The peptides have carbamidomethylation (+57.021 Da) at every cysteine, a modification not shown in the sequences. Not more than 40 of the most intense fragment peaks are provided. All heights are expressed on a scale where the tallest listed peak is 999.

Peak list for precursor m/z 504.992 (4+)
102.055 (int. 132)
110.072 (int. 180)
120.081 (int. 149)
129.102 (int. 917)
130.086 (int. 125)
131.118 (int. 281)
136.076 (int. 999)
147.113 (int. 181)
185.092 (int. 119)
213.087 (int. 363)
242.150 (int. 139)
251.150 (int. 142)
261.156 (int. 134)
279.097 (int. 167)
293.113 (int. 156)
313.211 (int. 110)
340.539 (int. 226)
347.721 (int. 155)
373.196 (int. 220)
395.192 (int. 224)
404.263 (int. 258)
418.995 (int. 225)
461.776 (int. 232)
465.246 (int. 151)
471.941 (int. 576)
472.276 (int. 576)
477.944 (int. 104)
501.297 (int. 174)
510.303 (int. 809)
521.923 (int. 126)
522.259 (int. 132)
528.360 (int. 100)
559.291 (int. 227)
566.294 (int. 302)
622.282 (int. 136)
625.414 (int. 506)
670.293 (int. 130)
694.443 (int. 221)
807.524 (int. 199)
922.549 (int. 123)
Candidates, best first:
1. NSKYEYDPDIS[Phospho]PPRKK	0.99
Modified residues: phosphorylation on S11
Monoisotopic mass: 2015.9354 Da
Explained intensity: 60%
Source protein: BUD13 homolog (BUD13, Q9BRD0)
Location: 315-330
Protein's organism: Homo sapiens
Order not shown by the fragments: N1-E5, Y6-D7, P8-S11, P13-K15
Interpreted peaks:
147.113	y1
528.360	y4
625.414	y5
313.211	y5++
559.291	y9++
373.196	y9+++
622.282	b5
129.102	y1-H2O
130.086	y1-NH3
347.721	y6-H3PO4++
807.524	y7-H3PO4
404.263	y7-H3PO4++
922.549	y8-H3PO4
461.776	y8-H3PO4++
510.303	y9-H3PO4++
185.092	int. DP-CO
213.087	int. DP
279.097	int. YD
293.113	int. YE
102.055	imm. E
136.076	imm. Y

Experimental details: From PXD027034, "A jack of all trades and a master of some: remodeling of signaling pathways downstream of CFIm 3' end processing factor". Species sampled: Homo sapiens. Experimental condition: material: cultured cells (cell line). The data come from Q Exactive HF.